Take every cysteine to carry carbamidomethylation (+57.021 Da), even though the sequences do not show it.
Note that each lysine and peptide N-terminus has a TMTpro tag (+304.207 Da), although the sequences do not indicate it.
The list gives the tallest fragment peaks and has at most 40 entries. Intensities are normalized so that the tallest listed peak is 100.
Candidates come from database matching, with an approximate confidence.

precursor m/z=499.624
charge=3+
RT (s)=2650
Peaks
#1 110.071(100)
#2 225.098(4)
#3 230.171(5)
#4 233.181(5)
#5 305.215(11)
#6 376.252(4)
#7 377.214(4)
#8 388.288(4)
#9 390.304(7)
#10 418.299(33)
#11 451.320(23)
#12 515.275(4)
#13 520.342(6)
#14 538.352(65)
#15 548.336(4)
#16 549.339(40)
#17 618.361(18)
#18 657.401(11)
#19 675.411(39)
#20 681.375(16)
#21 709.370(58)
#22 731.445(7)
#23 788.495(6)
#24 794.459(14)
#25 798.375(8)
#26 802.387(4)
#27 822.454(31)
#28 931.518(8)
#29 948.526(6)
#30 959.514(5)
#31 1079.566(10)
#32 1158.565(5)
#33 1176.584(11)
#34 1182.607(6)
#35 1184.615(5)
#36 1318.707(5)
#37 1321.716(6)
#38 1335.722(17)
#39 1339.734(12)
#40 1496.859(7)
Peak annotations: y1 (451.32), y2 (538.35), y3 (675.41), y4 (788.50), y5 (948.53), y6 (1079.57), b1 (418.30), b2 (549.34), b3 (709.37), b4 (822.45), b5 (959.51), y2-H2O (520.34), y3-H2O (657.40), a1 (390.30), a3 (681.38), a4 (794.46), a5 (931.52), p (1496.86), int(HS) (225.10), imm. H (110.07), whole tag (305.22)
Putative peptide: IMCLHSK
Certainty: 0.99
PTMs: only the fixed ones
Theoretical neutral mass: 1495.8500 Da
Explained intensity: 79%
Cleavages seen: 6 of 6
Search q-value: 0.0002
Protein match: Calcium/calmodulin-dependent protein kinase kinase 2 (Camkk2, O88831)
Position in protein: 394-400
Protein's organism: Rattus norvegicus
Observed mass: 1495.850 Da

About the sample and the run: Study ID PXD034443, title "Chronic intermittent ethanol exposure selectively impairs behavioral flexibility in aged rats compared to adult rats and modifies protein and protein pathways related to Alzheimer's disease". Sample origin: Rattus norvegicus. Conditions of this sample: material: hippocampus; time: aged (70 weeks old at start); tmt mix: ethanol gavage and water gavage rats; fraction: 20. The sample was digested using trypsin. Instrument: Q Exactive HF.